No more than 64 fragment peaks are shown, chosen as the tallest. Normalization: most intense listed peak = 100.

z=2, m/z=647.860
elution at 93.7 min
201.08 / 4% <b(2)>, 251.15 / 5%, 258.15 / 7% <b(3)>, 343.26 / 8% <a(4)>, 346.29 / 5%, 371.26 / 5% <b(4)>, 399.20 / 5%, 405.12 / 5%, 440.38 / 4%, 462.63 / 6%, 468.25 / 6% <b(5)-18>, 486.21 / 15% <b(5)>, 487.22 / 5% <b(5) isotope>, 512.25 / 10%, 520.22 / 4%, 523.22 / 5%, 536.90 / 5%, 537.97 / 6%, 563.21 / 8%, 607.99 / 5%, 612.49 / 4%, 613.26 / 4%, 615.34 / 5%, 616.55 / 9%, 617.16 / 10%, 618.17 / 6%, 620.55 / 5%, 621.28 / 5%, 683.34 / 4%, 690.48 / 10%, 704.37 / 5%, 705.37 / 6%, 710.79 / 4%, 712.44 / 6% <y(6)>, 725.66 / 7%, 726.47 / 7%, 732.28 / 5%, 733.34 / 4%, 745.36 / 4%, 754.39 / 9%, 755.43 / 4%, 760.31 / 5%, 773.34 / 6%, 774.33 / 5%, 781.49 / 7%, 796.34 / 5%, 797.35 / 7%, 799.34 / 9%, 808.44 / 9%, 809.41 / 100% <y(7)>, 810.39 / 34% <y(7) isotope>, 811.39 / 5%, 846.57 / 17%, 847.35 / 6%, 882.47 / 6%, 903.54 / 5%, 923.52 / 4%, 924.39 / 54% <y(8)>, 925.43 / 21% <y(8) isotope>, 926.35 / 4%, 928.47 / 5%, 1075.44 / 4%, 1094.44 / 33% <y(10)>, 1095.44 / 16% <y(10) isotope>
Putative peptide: TVGIDPSPFTVR[+6.0201]
Estimated confidence: leaning
Could also be: -

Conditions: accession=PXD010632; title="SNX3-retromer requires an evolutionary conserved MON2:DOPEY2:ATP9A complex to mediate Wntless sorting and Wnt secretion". Sample species: Homo sapiens. Proteolysis: trypsin. Spectra from LTQ Orbitrap Velos, fragmentation method CID. Fragment m/z values are accurate only to about 0.5.